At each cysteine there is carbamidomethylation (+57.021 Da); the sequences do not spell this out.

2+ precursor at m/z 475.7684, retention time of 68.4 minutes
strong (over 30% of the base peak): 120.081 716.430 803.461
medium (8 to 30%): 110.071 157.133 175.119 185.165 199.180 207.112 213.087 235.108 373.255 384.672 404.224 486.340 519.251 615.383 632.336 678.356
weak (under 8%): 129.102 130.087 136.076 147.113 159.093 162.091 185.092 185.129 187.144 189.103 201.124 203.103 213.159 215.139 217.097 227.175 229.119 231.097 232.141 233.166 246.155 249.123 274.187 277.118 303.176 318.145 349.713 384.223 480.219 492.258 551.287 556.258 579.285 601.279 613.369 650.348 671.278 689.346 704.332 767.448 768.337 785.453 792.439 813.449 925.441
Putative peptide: FSTEIVVR
Probability correct: 0.99
Modified residues: none
Formula: C43H71N11O13
Theoretical neutral mass: 949.5233 Da
Intensity explained: 60%
Bond coverage: 7 of 7
Labelled peaks: imm F (120.081), y1+ (175.119), internal IV-CO (185.165), internal TE-CO (203.103), a2+ (207.112), internal TE-H2O (213.087), internal IV (213.159), b2-H2O+ (217.097), internal TE (231.097), b2+ (235.108), y2+ (274.187), b3-H2O+ (318.145), y6-H2O++ (349.713), y3+ (373.255), y4+ (486.340), y5+ (615.383), y6+ (716.430), y7-H2O+ (785.453), y7+ (803.461)
Probably mixed in: LGGHDVVILDTAGR (3+, m/z 474.93): y2+ (232.141), y3+ (303.176), y4+ (404.224), b5+ (480.219), y5+ (519.251), b6+ (579.285), y6+ (632.336), b7+ (678.356)

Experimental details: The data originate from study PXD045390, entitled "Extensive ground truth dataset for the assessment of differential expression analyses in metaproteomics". Digestion protease: trypsin. The spectra come from Orbitrap Exploris 480, and fragmentation was by HCD.